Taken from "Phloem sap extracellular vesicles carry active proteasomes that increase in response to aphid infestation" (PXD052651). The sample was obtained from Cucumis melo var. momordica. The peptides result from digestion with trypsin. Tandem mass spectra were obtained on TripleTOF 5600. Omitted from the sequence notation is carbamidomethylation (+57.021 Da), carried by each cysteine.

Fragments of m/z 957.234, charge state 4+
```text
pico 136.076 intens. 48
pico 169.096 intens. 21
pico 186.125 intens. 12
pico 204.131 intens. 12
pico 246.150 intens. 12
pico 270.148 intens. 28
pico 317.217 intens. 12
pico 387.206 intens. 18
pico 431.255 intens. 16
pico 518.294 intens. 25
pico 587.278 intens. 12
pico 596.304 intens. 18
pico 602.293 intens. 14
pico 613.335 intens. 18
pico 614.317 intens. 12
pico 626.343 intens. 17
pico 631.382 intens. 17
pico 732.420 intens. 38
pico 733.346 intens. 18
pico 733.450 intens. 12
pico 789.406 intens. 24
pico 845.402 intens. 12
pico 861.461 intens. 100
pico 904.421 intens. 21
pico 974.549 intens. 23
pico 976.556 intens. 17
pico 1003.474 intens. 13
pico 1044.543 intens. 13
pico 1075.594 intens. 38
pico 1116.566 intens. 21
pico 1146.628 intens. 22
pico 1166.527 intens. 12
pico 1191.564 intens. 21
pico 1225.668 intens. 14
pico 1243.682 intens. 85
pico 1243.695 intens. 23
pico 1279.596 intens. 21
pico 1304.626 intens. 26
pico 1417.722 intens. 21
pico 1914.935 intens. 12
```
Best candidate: FAGTLDQGAGCLIIFDDPKTDAIYPATLETISNIGK
Assignment confidence: 0.90
Formula: C171H269N41O56S | Monoisotopic mass: 3824.9183 Da | Intensity explained: 62% | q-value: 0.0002 | Species: Cucumis melo
Peak annotations: 204.13 [y2]; 317.22 [y3]; 431.26 [y4]; 518.29 [y5]; 631.38 [y6]; 732.42 [y7]; 861.46 [y8]; 974.55 [y9]; 1075.59 [y10]; 1146.63 [y11]; 1243.70 [y12]; 733.35 [b7]; 1191.56 [b12]; 1304.63 [b13]; 1417.72 [b14]; 186.13 [y2-H2O]; 1225.67 [y12-H2O]; 613.34 [y12-H2O^2+]; 587.28 [b6-H2O]; 169.10 [internal PA]; 387.21 [internal CLI]; 626.34 [internal PKTDAI]; 136.08 [imm(Y)]